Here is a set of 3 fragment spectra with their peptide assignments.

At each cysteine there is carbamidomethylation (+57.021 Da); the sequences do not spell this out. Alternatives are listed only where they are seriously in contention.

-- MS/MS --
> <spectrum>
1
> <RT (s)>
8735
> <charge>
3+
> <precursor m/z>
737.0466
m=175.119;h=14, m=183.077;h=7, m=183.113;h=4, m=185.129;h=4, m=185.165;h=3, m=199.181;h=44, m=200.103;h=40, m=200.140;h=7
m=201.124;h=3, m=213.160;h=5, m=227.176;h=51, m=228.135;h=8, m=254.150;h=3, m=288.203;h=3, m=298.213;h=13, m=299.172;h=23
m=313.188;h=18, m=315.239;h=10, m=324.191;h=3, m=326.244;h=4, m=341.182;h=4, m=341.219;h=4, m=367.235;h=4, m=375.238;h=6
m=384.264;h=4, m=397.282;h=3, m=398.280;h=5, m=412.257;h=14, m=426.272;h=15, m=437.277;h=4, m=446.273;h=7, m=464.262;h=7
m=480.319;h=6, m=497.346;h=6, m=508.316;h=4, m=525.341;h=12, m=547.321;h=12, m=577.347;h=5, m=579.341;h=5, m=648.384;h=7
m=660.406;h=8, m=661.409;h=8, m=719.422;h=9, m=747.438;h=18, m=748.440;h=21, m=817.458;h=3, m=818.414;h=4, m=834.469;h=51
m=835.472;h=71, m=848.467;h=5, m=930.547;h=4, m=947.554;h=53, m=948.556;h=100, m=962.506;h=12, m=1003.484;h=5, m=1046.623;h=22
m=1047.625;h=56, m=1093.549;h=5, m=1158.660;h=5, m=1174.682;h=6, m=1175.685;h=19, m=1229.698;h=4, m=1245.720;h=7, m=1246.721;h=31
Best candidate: TPGFSGASLANLMNEAAIFAAR
Estimated probability: 90%
Mods: none | Cleavages seen: 9 of 21 | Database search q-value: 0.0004 | Residues whose order the peaks leave open: T1-N11, F19-A21
Labelled peaks: {"y1": 175.119, "y9": 962.506, "y7": 719.422, "a3": 228.135, "y6": 648.384, "y4": 464.262, "y5": 577.347, "y10": 1093.549, "b11": 1003.484, "y8": 848.467}

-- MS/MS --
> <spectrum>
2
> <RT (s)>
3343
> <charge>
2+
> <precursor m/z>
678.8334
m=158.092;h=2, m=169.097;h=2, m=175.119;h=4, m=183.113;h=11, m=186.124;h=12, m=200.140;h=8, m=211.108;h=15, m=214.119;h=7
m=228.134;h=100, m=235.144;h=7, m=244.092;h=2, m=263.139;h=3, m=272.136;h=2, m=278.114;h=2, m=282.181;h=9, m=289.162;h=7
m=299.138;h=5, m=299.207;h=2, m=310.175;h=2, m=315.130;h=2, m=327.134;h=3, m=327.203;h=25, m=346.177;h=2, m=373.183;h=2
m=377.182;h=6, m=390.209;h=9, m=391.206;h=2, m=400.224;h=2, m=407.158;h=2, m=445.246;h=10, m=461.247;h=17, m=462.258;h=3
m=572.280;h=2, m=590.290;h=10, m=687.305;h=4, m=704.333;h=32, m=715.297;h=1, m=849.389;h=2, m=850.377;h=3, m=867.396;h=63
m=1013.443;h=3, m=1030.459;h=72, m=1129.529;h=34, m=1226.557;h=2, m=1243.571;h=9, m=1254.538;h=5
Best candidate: INVYYNEATGGR
Estimated probability: 99%
Mods: none | Cleavages seen: 10 of 11 | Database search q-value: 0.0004 | Residues whose order the peaks leave open: none
Labelled peaks: {"b2": 228.134, "y9": 1030.459, "y8": 867.396, "y10": 1129.529, "y7": 704.333, "b3": 327.203, "y5": 461.247, "b2-NH3": 211.108, "internal-NV-CO": 186.124, "y6": 590.290, "y11": 1243.571, "y4": 390.209, "a2": 200.140, "internal-NV": 214.119, "y3": 289.162, "internal-VY-CO": 235.144, "internal-NVY": 377.182, "internal-YY-CO": 299.138, "y7-NH3": 687.305, "y1": 175.119, "y8-NH3": 850.377, "internal-VY": 263.139, "internal-YY": 327.134, "y6-H2O": 572.280, "internal-NE": 244.092, "y4-NH3": 373.183, "a3": 299.207, "internal-YN": 278.114, "b3-NH3": 310.175, "internal-NEA": 315.130, "y1-NH3": 158.092, "y8-H2O": 849.389, "internal-YNE": 407.158, "y3-NH3": 272.136}

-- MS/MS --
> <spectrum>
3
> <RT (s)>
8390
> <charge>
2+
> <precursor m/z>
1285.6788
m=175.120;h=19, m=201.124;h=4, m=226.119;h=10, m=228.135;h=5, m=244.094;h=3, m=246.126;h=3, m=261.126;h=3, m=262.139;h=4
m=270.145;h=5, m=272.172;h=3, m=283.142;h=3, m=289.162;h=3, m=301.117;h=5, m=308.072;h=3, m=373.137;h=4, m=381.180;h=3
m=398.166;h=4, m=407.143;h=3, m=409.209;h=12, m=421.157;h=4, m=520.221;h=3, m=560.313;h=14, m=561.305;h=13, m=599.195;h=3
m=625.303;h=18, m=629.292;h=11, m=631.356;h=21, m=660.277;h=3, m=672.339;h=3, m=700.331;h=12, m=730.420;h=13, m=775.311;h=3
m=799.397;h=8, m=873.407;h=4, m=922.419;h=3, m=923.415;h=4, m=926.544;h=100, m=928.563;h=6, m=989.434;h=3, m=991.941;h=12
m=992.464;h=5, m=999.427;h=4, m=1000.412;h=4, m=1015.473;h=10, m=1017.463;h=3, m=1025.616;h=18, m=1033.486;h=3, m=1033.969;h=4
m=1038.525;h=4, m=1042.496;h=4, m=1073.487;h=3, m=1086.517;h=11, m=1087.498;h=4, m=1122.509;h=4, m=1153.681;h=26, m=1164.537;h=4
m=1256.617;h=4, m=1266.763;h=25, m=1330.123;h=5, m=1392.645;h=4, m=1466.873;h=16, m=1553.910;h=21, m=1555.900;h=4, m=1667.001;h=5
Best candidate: TSVEDQDELSSLLQVPIVAGTVNR
Estimated probability: 90%
Mods: none | Cleavages seen: 11 of 23 | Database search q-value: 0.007 | Residues whose order the peaks leave open: T1-Q6, S11-L12, P16-V22
Labelled peaks: {"y9": 926.544, "y11": 1153.681, "y12": 1266.763, "y15": 1553.910, "y1": 175.120, "y10": 1025.616, "y14": 1466.873, "internal-QV": 228.135, "b3-H2O": 270.145, "y16": 1667.001, "internal-LS": 201.124, "internal-EDQ": 373.137, "b9-NH3": 1000.412, "b9-H2O": 999.427, "y2": 289.162, "b6": 660.277, "b7": 775.311, "internal-DQ": 244.094}

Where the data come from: Digestion protease: trypsin. The mass spectrometer used for acquisition was Q Exactive.